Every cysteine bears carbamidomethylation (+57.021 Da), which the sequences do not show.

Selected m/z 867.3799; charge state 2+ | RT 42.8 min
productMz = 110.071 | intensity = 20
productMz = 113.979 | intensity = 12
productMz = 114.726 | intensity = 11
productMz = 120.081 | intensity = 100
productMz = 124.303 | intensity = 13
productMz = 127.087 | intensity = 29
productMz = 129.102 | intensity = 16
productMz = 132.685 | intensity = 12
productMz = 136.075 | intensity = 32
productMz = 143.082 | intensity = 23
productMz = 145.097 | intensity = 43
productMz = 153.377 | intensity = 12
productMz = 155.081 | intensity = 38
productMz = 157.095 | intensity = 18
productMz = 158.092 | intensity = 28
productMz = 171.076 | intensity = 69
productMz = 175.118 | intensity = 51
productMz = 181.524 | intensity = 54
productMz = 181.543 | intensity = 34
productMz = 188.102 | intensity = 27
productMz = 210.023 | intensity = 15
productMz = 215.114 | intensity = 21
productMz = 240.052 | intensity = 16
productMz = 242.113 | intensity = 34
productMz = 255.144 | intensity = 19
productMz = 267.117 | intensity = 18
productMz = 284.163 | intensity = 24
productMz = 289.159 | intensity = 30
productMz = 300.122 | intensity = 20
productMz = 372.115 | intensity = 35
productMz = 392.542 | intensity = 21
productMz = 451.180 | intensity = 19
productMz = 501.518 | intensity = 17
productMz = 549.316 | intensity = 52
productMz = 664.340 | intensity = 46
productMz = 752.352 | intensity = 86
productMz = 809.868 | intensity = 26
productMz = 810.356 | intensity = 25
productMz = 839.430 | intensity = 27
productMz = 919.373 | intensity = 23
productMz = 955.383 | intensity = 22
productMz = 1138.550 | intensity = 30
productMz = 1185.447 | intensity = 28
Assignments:
- immonium F, 120.081
- immonium Y, 136.075
- y1-NH3, 158.092
- y1, 175.118
- y2-NH3, 215.114
- y3, 289.159
- y5, 549.316
- y6, 664.340
- y13 2+, 752.352
- y14 2+, 809.868
- b8, 955.383
- y10-NH3, 1138.550
- b10, 1185.447
Sequence: DDFNSGYRDDFLGGR - very high
Mods: none; Calculated mass: 1732.7441 Da; Error: +0.6 ppm; Source protein: Eukaryotic translation initiation factor 4H (Eif4h, Q9WUK2); Protein's organism: Mus musculus; Measured neutral mass: 1732.745 Da

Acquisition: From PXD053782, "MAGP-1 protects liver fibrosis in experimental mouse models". In terms of species, the sample is from Mus musculus. Sample details: material: liver extracellular matrix scaffold; genotype: wild type (Mfap2+/+ littermate); treatment: carbon tetrachloride (CCl4) injection; time: 8 weeks of CCl4; extract: decellularized insoluble matrix, in-solution digest. enzyme=trypsin. Acquired on LTQ Orbitrap Elite with HCD.